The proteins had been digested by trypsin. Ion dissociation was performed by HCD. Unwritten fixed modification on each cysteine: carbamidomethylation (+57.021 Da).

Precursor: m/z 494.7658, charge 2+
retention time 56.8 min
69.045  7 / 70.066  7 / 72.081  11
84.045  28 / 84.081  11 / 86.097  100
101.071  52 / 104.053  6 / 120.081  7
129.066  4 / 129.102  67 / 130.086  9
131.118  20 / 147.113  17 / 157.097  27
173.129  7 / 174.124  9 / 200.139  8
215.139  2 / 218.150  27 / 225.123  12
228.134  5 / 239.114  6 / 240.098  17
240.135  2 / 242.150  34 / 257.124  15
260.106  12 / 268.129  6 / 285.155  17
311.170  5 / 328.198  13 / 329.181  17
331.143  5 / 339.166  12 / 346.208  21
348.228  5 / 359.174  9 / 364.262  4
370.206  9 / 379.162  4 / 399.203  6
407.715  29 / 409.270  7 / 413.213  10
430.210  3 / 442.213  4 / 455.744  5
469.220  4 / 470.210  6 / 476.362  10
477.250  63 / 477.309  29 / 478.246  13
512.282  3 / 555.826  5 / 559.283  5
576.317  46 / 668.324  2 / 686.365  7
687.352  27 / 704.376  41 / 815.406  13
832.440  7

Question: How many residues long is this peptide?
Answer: Peptide length = 8 residues.

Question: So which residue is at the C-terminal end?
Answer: It is lysine (K).

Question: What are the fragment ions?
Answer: 147.113 y1; 218.150 y2; 346.208 y3; 477.250 y4; 576.317 y5; 704.376 y6; 832.440 y7; 157.097 b1; 285.155 b2; 413.213 b3; 512.282 b4; 130.086 y1-17; 200.139 y2-18; 328.198 y3-18; 329.181 y3-17; 687.352 y6-17; 815.406 y7-17; 268.129 b2-17; 129.102 a1; 228.134 internal QV; 257.124 internal QQ; 260.106 internal MQ; 331.143 internal MQA; 359.174 internal QVM; 430.210 internal VMQA; 72.081 V immonium; 84.045 Q-17 immonium; 84.081 K-17 immonium; 86.097 L/I immonium; 101.071 Q immonium; 104.053 M immonium

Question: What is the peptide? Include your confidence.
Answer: {"[Carbamyl]-LQQVMQAK": "high, 99%"}

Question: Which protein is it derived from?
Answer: Protein polybromo-1 (PBRM1, Q86U86), residues 476 to 483.

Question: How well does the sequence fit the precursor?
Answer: Using the theoretical m/z of 494.7659, one obtains an error of -0.1 ppm.